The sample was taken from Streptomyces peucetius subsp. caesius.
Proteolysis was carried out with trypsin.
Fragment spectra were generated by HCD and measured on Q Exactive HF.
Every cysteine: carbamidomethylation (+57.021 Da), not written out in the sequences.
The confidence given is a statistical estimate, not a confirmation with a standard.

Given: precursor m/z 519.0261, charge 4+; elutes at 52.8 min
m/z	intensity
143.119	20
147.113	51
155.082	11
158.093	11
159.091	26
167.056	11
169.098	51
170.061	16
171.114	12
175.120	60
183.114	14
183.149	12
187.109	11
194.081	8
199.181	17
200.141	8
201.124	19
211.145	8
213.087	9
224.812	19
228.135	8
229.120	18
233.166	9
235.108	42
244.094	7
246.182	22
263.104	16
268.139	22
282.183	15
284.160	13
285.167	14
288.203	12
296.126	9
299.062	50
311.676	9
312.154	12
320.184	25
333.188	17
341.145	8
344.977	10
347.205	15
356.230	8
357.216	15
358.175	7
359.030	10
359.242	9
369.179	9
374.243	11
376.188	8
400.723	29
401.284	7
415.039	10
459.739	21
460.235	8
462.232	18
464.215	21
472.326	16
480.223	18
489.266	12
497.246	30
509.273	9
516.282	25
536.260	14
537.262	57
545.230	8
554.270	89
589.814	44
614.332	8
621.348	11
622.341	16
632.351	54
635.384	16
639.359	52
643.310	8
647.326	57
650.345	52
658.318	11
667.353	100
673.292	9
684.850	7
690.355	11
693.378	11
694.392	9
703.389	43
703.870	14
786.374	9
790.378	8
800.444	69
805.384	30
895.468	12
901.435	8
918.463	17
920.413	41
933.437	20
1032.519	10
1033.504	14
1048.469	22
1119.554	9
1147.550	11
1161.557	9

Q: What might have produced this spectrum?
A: QRPDGLLDFLGRTDDQVK
Reliability: 99%
Lower-ranked matches: n/a

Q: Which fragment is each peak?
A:
y1: 147.113
y2: 246.182
b2-NH3: 268.139
b2: 285.167
y3-H2O: 356.230
y3-NH3: 357.216
y3: 374.243
LDF internal: 376.188
y8^2: 459.739
b4-NH3: 480.223
y4: 489.266
b4: 497.246
y9^2: 516.282
b5-H2O: 536.260
b5: 554.270
y10^2: 589.814
a6: 639.359
y11^2: 647.326
b6: 667.353
y12^2: 703.870
b8: 895.468
y8-NH3: 901.435
y8: 918.463

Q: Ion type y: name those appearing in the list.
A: y1, y2, y3, y4, y8, y9, y10, y11 and y12.

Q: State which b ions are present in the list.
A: b2, b4, b5, b6 and b8.

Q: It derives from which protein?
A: Amino acid adenylation domain-containing protein (OGH68_30815, A0ABY6IFC3), residues 3037 to 3054.